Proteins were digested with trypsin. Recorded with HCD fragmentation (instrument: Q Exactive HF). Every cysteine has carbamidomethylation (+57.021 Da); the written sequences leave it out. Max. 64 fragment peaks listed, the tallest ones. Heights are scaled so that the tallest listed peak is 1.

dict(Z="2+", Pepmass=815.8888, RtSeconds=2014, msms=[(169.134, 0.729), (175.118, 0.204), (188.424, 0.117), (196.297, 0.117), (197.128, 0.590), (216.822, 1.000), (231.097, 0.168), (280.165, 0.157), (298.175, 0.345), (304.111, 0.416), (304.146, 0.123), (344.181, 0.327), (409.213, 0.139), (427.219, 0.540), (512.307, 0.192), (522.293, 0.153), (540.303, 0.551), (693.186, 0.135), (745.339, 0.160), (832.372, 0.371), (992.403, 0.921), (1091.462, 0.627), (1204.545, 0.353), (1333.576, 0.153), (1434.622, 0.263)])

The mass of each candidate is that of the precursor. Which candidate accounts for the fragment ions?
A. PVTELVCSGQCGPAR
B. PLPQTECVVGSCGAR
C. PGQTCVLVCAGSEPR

Answer: A (PVTELVCSGQCGPAR). The number of matched b and y ions is 12 for A, 1 for B and 1 for C.

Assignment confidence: 99%
Peak labels:
992.403  y9
169.134  a2
1091.462  y10
197.128  b2
540.303  b5
427.219  b4
832.372  y8
1204.545  y11
298.175  b3
344.181  TEL internal
1434.622  y13
175.118  y1
512.307  a5
231.097  TE internal
745.339  y7
280.165  b3-18
1333.576  y12
522.293  b5-18
409.213  b4-18